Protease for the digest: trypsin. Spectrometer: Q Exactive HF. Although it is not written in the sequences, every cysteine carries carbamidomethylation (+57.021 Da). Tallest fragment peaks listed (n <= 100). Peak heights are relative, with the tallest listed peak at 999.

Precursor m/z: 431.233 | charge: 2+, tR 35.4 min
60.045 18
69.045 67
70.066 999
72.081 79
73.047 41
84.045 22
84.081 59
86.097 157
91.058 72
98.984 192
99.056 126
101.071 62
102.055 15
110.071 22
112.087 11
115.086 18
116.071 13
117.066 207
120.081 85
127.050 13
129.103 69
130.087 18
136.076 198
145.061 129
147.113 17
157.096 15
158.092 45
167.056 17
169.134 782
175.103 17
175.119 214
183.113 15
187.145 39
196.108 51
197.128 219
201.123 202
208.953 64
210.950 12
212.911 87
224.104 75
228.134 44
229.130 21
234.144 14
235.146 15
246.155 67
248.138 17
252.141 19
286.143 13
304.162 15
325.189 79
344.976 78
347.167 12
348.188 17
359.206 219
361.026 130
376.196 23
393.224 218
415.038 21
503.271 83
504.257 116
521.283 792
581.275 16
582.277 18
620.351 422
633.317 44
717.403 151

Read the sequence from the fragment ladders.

For precursor m/z 431.233 and charge 2+: neutral mass 860.451 Da.

For the y series, read from the C-terminus and start from water plus a proton (19.018):
y1 175.119: +156.101 = R
y2 246.155: +71.036 = A
y3 393.224: +147.069 = F
y4 521.283: +128.059 = Q
y5 620.351: +99.068 = V
y6 717.403: +97.052 = P
Delta (MH+ - last y): 144.06 = possibly G + S

Result: {144.06}PVQFAR, incomplete where a mass is shown.

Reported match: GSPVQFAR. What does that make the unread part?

144.06 = GS (calculated 144.053)
The peptide's calculated mass is 860.450 Da.

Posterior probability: 99%
What each peak is:
- Imm-S, 60.045
- Imm-P, 70.066
- Imm-V, 72.081
- Imm-Q-NH3, 84.045
- Imm-Q, 101.071
- Imm-R-NH3, 112.087
- a(2)+, 117.066
- Imm-F, 120.081
- b(2)-H2O+, 127.050
- b(2)+, 145.061
- y(1)-NH3+, 158.092
- PV-CO internal, 169.134
- y(1)+, 175.119
- PV internal, 197.128
- b(3)-H2O+, 224.104
- VQ internal, 228.134
- y(2)-NH3+, 229.130
- y(2)+, 246.155
- PVQ internal, 325.189
- y(6)++, 359.206
- y(3)-NH3+, 376.196
- y(3)+, 393.224
- y(4)-H2O+, 503.271
- y(4)-NH3+, 504.257
- y(4)+, 521.283
- y(5)+, 620.351
- y(6)+, 717.403